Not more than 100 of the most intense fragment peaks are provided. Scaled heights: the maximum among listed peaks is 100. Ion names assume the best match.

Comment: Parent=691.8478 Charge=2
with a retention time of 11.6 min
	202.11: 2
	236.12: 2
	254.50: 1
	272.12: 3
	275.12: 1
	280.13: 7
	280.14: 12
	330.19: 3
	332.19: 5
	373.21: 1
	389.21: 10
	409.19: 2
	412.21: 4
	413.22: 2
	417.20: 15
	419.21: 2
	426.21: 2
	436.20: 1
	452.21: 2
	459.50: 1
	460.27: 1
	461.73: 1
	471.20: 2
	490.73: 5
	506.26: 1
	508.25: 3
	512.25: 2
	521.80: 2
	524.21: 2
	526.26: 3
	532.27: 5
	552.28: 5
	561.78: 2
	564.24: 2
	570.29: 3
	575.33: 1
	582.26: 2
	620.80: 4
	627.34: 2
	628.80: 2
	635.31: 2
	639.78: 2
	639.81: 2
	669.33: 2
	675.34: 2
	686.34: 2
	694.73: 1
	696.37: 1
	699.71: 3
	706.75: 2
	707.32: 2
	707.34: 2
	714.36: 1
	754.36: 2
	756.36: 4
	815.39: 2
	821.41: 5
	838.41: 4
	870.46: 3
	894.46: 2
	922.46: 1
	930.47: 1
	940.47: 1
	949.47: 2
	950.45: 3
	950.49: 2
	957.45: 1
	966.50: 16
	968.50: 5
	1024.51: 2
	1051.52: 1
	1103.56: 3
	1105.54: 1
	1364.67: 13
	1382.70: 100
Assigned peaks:
1382.70,prec
966.50,y9
417.20,b4
280.14,b3
389.21,a4
332.19,y3
532.27,y5
552.28,y10^2
620.80,y11^2
756.36,y7
526.26,b10^2
1103.56,y10
272.12,internal-AEA
635.31,internal-PISHAE
669.33,y6
561.78,b11^2
627.34,b6
426.21,b8^2
949.47,y9-17
461.73,b9^2
1051.52,b10
714.36,b7
696.37,b7-18
922.46,b9
Ranked matches:
* AAHHPISHAEANK, probability 99%
Mods: none
Molecular formula: C59H91N21O18
Monoisotopic mass: 1381.6851 Da
Precursor error: -2.9 ppm
Intensity explained: 62%
Cleavages seen: 9 of 12
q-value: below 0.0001
Taxon: Caulobacter vibrioides
Neutral mass: 1381.681 Da
Order not shown by the fragments: P5-I6, N12-K13

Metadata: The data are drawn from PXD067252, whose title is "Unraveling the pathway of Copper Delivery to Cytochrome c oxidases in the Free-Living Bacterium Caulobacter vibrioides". The sample derives from Caulobacter vibrioides NA1000. Experimental condition: strain: NA1000; material: whole cells. Proteins were subjected to digestion with trypsin. The measurements were made on timsTOF Pro.